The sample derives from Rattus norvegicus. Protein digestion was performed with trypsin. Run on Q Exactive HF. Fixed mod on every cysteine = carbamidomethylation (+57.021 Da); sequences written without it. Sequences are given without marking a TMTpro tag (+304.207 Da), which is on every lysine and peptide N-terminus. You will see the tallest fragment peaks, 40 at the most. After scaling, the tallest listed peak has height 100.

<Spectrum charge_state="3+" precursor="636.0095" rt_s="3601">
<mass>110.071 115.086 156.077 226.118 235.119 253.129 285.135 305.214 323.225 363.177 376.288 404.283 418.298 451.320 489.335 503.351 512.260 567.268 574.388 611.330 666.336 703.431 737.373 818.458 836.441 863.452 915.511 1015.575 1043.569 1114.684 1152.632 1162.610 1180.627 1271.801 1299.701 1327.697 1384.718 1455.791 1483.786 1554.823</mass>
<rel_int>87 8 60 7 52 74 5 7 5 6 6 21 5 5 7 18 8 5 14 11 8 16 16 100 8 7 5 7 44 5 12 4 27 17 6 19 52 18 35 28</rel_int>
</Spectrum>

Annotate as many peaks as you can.
y1	156.077
y2	253.129
y8	863.452
b1	404.283
b2	503.351
b3	574.388
b4	703.431
b5	818.458
b6	915.511
b7	1043.569
b8	1180.627
b9	1327.697
b10	1384.718
b11	1483.786
b12	1554.823
y2-H2O	235.119
b8-H2O	1162.610
a1	376.288
a7	1015.575
a8	1152.632
a9	1299.701
a11	1455.791
internal PQ	226.118
internal HF	285.135
internal PQH	363.177
internal PQHFG	567.268
internal PQHFGV	666.336
immonium H	110.071
whole tag	305.214

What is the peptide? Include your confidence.
VVAEDPQHFGVAVPH
Certainty: secure